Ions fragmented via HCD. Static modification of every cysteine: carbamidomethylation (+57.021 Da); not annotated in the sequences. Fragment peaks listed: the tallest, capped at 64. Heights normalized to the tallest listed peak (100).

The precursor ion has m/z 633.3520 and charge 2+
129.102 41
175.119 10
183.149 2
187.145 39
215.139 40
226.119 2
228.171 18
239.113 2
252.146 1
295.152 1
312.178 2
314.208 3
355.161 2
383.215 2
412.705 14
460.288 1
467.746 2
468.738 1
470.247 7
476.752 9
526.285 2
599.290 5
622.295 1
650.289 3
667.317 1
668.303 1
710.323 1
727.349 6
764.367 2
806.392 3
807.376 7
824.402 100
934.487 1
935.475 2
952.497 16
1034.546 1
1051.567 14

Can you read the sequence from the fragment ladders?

Precursor neutral mass is 1264.689 Da (m/z 633.3520, charge state 2+).

y-ion series, C-terminus onward, starting at 19.018 (water plus a proton):
y1 175.119: +156.101 = R
y2 312.178: +137.059 = H
y3 383.215: +71.037 = A
y4 470.247: +87.032 = S
y5 599.290: +129.043 = E
y6 727.349: +128.059 = Q
y7 824.402: +97.053 = P
y8 952.497: +128.095 = K
y9 1051.567: +99.070 = V
The last y ion falls 214.13 short of MH+, which corresponds to perhaps L/I + T (order unknown)

Series: b; read from: N-terminus; start: a proton (1.007):
b2 215.139: +214.132 = perhaps L/I + T (order unknown)
b3 314.208: +99.069 = V

That gives [214.132]VKPQESAHR; these steps do not settle the rest.

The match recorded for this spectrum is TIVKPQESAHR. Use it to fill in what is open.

Gap 214.132 -> TI (214.132)
Calculated mass 1264.689 Da; observed 1264.689 Da.

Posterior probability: 0.99
Ions assigned: y(1)+ (175.119), a(2)+ (187.145), b(2)+ (215.139), PQ internal (226.119), VK internal (228.171), y(2)-NH3+ (295.152), y(2)+ (312.178), b(3)+ (314.208), PQE internal (355.161), y(3)+ (383.215), y(7)++ (412.705), y(8)-H2O++ (467.746), y(4)+ (470.247), y(8)++ (476.752), y(9)++ (526.285), y(5)+ (599.290), PQESAH internal (650.289), y(6)-NH3+ (710.323), y(6)+ (727.349), y(7)-H2O+ (806.392), y(7)-NH3+ (807.376), y(7)+ (824.402), y(8)-H2O+ (934.487), y(8)-NH3+ (935.475), y(8)+ (952.497), y(9)-NH3+ (1034.546), y(9)+ (1051.567)